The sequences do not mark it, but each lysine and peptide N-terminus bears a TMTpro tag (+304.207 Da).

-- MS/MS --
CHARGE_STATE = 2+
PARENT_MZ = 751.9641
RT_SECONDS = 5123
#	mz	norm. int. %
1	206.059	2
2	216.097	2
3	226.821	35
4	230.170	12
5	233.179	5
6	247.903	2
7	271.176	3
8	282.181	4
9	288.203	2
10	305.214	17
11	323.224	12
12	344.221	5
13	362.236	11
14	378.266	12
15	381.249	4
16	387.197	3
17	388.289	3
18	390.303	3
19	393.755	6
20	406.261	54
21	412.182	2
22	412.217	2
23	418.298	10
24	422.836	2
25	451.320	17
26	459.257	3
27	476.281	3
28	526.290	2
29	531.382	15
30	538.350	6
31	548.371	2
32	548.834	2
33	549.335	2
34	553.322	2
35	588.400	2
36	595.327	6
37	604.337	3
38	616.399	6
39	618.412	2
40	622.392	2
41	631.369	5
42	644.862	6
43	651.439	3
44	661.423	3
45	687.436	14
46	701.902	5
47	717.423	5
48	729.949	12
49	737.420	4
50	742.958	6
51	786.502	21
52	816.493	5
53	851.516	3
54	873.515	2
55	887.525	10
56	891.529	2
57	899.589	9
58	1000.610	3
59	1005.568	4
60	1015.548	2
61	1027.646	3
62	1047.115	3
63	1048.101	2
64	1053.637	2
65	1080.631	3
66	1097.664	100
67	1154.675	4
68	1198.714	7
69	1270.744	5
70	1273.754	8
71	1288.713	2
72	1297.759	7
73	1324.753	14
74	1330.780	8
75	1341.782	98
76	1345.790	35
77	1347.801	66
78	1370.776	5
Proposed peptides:
1. TPLAVLQSTLR (confidence 99%)
PTMs: only the fixed ones
Chemical formula: C61[13C]7H120N16[15N]2O19
Calculated mass: 1501.9153 Da
Explained intensity: 38%
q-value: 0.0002
Precursor neutral mass: 1501.914 Da
Peak identities: y10 at 1097.664, b1 at 406.261, b5 at 786.502, intact tag at 305.214, b4 at 687.436, a1 at 378.266, y8 at 887.525, b6 at 899.589, prec-H2O^2 at 742.958, b3 at 616.399, y7 at 816.493, y6 at 717.423, int(PLAV) at 381.249, int(PLA) at 282.181, y4-NH3 at 459.257, y5 at 604.337, y9 at 1000.610, y10-NH3 at 1080.631, y4 at 476.281, b7 at 1027.646, y2-NH3 at 271.176, y10^2 at 549.335, y2 at 288.203, a3 at 588.400, int(PLAVLQ) at 622.392

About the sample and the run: The protein sample was treated with trypsin for digestion. The instrument in this experiment was Orbitrap Fusion Lumos.